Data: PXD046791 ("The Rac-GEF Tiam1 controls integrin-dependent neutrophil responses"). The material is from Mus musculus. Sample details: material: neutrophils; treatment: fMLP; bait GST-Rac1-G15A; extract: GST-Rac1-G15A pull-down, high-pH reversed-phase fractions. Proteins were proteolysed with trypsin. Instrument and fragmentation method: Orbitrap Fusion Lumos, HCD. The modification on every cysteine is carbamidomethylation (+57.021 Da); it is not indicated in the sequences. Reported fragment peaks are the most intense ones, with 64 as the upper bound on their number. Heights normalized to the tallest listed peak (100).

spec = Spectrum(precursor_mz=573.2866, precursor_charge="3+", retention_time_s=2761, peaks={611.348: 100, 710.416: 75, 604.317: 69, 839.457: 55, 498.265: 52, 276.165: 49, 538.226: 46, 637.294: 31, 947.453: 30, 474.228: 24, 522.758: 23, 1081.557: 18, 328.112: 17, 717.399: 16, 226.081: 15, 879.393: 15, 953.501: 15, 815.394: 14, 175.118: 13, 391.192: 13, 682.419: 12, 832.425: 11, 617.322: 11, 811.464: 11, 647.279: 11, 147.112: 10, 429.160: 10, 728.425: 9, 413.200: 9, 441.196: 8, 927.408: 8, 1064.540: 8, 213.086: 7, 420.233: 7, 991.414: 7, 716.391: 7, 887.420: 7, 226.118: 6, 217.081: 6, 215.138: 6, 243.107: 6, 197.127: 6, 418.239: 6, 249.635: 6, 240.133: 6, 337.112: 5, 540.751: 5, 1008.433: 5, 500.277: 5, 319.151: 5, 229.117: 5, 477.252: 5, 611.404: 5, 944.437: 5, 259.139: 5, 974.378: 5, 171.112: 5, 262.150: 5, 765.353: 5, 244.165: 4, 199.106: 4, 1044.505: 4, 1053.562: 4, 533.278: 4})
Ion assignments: 175.118 is y1+ +R, 276.165 is y2+ +T, 391.192 is y3+ +D, 538.226 is y4+ +M[Oxidation], 637.294 is y5+ +V, 319.151 is y5++, 765.353 is y6+ +Q, 879.393 is y7+ +N, 1008.433 is y8+ +E, 498.265 is b4+, 249.635 is b4++, 611.348 is b5+ +I, 710.416 is b6+ +V, 839.457 is b7+ +E, 420.233 is b7++, 953.501 is b8+ +N, 477.252 is b8++, 1081.557 is b9+ +Q, 259.139 is y2-NH3+, 474.228 is y4-CH4SO+, 815.394 is y7-CH4SO+, 944.437 is y8-CH4SO+, 991.414 is y8-NH3+, 1064.540 is b9-NH3+, 682.419 is a6+, 811.464 is a7+, 1053.562 is a9+, 217.081 is int. DT, 229.117 is int. DI, 243.107 is int. NQ
Putative peptide: [Acetyl]-IRADIVENQVM[Oxidation]DTR (65%)